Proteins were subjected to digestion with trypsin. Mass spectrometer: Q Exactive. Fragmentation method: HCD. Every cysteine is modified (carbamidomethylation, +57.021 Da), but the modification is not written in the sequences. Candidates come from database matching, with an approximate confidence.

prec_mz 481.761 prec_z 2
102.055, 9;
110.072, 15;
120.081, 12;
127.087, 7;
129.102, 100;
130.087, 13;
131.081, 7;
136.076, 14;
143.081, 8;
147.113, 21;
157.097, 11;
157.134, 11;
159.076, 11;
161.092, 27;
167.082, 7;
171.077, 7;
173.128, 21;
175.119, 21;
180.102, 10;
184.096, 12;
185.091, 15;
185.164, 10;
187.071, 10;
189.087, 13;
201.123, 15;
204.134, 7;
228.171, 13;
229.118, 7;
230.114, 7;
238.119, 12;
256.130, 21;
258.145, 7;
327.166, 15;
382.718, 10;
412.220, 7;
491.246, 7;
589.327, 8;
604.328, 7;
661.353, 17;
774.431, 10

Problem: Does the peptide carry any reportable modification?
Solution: No, none to report.

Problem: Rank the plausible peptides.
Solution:
1) TSLGLSEQK	almost certain

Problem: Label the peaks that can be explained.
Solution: {"102.055": "Imm-E", "129.102": "y1-H2O", "130.087": "y1-NH3", "147.113": "y1", "161.092": "a2", "171.077": "b2-H2O", "189.087": "b2", "258.145": "y2-NH3", "491.246": "y4", "604.328": "y5", "661.353": "y6", "774.431": "y7"}

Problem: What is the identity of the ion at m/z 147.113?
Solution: At m/z 147.113: y1, corresponding to the last residue (K), charge 1+.

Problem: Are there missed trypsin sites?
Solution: The peptide contains none.

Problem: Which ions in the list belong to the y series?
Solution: y1, y4, y5, y6 and y7.

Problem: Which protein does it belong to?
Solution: Glutamine--tRNA ligase (QARS1, P47897), residues 11 to 19.